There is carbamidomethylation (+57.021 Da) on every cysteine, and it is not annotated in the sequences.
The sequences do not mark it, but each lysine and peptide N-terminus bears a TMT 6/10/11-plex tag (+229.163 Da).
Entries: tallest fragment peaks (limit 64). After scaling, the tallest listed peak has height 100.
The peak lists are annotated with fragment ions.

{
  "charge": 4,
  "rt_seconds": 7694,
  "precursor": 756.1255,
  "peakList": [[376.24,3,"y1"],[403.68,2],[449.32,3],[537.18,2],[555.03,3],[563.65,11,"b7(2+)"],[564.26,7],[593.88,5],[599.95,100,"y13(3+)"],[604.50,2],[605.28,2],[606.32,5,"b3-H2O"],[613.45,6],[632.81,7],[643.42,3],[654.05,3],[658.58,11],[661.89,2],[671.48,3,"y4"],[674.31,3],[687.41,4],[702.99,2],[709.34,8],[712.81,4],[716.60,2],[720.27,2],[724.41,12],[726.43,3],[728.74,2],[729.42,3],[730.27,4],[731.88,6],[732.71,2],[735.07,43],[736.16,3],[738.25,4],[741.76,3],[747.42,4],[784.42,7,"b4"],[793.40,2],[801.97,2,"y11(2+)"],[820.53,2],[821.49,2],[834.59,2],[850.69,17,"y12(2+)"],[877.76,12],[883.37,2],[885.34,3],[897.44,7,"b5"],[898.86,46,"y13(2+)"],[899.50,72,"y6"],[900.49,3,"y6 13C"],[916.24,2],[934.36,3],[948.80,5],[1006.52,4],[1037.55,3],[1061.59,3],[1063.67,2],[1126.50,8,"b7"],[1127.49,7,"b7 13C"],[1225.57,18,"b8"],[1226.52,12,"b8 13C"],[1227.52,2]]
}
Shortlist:
1. FCSCINDVPPQYFQHLDHTGK | high, 99%
Mods: only the fixed ones
Calculated monoisotopic mass: 3020.4679 Da
Precursor mass error: +1.7 ppm
Cleavages seen: 9 of 20
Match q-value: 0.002
Source protein: Protein transport protein Sec24C (SEC24C, P53992)
Taxon: Homo sapiens

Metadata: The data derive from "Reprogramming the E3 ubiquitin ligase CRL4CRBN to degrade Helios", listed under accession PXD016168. Source organism: Homo sapiens. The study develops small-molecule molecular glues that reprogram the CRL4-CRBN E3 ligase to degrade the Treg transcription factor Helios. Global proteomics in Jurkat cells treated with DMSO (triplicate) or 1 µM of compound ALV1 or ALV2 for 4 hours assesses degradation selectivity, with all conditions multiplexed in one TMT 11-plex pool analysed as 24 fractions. Recorded for this sample: run type: fraction series; strain: Jurkat; material: cells; health: T-cell acute lymphoblastic leukemia cell line; time: 4 hours; tmt channels: vehicle (DMSO) x3, ALV1 1 µM, ALV2 1 µM; fraction: 7. The digest was prepared with trypsin. Precursors were fragmented using CID; instrument: Orbitrap Fusion Lumos. Fragment m/z values are accurate only to about 0.5.